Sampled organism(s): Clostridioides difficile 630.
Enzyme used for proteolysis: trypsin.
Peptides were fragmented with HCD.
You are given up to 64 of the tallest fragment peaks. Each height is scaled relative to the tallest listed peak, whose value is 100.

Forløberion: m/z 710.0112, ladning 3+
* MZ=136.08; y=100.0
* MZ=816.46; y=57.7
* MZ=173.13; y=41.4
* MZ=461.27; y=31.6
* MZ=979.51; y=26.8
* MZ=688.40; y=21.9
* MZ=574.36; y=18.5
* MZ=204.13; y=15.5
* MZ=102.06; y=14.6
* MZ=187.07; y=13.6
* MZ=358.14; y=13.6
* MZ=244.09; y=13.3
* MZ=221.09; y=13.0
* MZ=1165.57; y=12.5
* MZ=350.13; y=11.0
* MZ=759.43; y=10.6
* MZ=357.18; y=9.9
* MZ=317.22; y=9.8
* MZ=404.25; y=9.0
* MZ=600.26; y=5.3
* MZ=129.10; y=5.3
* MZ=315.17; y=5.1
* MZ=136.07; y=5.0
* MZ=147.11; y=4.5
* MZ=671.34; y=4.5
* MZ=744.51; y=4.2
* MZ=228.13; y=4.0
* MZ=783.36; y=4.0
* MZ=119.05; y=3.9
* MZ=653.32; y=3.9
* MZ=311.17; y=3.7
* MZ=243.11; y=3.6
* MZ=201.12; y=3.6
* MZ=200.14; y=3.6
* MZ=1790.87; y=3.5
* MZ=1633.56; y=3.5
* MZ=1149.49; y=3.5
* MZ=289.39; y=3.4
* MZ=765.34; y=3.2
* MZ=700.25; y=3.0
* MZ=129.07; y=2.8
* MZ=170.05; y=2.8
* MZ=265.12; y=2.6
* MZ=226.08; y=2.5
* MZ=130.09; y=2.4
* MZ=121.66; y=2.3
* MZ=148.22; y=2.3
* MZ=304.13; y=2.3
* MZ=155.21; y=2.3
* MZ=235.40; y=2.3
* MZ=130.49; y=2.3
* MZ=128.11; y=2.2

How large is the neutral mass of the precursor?
Neutral mass = 3 × (m/z − 1.00728) = 2127.012 Da.

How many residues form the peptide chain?
It contains 20 residues.

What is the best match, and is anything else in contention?
SINENLEYGEYGANLGSLGK
ID confidence: high
Next best: none close

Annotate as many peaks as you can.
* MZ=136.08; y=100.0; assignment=immonium Y
* MZ=816.46; y=57.7; assignment=y9
* MZ=173.13; y=41.4; assignment=a2
* MZ=461.27; y=31.6; assignment=y5
* MZ=979.51; y=26.8; assignment=y10
* MZ=688.40; y=21.9; assignment=y7
* MZ=574.36; y=18.5; assignment=y6
* MZ=204.13; y=15.5; assignment=y2
* MZ=102.06; y=14.6; assignment=immonium E
* MZ=187.07; y=13.6; assignment=int GE
* MZ=358.14; y=13.6; assignment=int NEN
* MZ=244.09; y=13.3; assignment=int NE
* MZ=221.09; y=13.0; assignment=int YG
* MZ=1165.57; y=12.5; assignment=y12
* MZ=350.13; y=11.0; assignment=int EYG
* MZ=759.43; y=10.6; assignment=y8
* MZ=357.18; y=9.9; assignment=int INE
* MZ=317.22; y=9.8; assignment=y3
* MZ=404.25; y=9.0; assignment=y4
* MZ=600.26; y=5.3; assignment=?
* MZ=129.10; y=5.3; assignment=y1-H2O
* MZ=315.17; y=5.1; assignment=b3
* MZ=136.07; y=5.0; assignment=?
* MZ=147.11; y=4.5; assignment=y1
* MZ=671.34; y=4.5; assignment=b6
* MZ=744.51; y=4.2; assignment=?
* MZ=228.13; y=4.0; assignment=int IN
* MZ=783.36; y=4.0; assignment=?
* MZ=119.05; y=3.9; assignment=?
* MZ=653.32; y=3.9; assignment=b6-H2O
* MZ=311.17; y=3.7; assignment=?
* MZ=243.11; y=3.6; assignment=int GAN
* MZ=201.12; y=3.6; assignment=b2
* MZ=200.14; y=3.6; assignment=int IN-CO
* MZ=1790.87; y=3.5; assignment=?
* MZ=1633.56; y=3.5; assignment=?
* MZ=1149.49; y=3.5; assignment=b10
* MZ=289.39; y=3.4; assignment=?
* MZ=765.34; y=3.2; assignment=?
* MZ=700.25; y=3.0; assignment=?
* MZ=129.07; y=2.8; assignment=int GA
* MZ=170.05; y=2.8; assignment=?
* MZ=265.12; y=2.6; assignment=?
* MZ=226.08; y=2.5; assignment=int NE-H2O
* MZ=130.09; y=2.4; assignment=y1-NH3
* MZ=121.66; y=2.3; assignment=?
* MZ=148.22; y=2.3; assignment=?
* MZ=304.13; y=2.3; assignment=?
* MZ=155.21; y=2.3; assignment=?
* MZ=235.40; y=2.3; assignment=?
* MZ=130.49; y=2.3; assignment=?
* MZ=128.11; y=2.2; assignment=?

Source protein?
Membrane protein (CD630_12840, Q18BE5), residues 126 to 145.

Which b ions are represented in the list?
b2, b3, b6 and b10.

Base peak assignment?
It is immonium Y at m/z 136.08: the immonium ion of tyrosine.